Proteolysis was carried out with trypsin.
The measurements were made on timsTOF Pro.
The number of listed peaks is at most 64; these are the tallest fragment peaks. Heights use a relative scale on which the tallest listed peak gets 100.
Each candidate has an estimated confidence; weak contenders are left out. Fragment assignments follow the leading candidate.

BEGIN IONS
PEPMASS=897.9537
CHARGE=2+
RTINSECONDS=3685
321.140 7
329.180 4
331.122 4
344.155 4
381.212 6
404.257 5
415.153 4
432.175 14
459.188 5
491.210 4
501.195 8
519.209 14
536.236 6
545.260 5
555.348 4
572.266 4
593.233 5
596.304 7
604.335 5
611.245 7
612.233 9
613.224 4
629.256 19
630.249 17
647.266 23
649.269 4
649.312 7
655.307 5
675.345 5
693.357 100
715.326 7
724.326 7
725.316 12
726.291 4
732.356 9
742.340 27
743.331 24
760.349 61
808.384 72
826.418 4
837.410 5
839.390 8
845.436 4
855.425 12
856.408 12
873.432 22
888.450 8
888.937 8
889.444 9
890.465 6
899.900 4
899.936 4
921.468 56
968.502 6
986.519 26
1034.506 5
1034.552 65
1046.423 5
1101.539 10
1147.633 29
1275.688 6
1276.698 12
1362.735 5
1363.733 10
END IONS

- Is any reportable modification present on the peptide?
  No modification to report.

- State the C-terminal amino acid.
  Lysine (K)

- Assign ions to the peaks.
  381.212 = y3 +FSK; 596.304 = y5 +NT; 693.357 = y6 +P; 808.384 = y7 +D; 921.468 = y8 +L; 1034.552 = y9 +L; 1147.633 = y10 +I; 1275.688 = y11 +Q; 1362.735 = y12 +S; 675.345 = y6-18; 856.408 = b8-18; 888.937 = precursor-18^2; 329.180 = internal SQI; 889.444 = precursor-18^2+i

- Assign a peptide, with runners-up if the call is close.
  STDESQILLDPNTFSK [high]

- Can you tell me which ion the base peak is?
  The signal at m/z 693.357 is annotated y6: the last 6 residues (PNTFSK), charge 1+.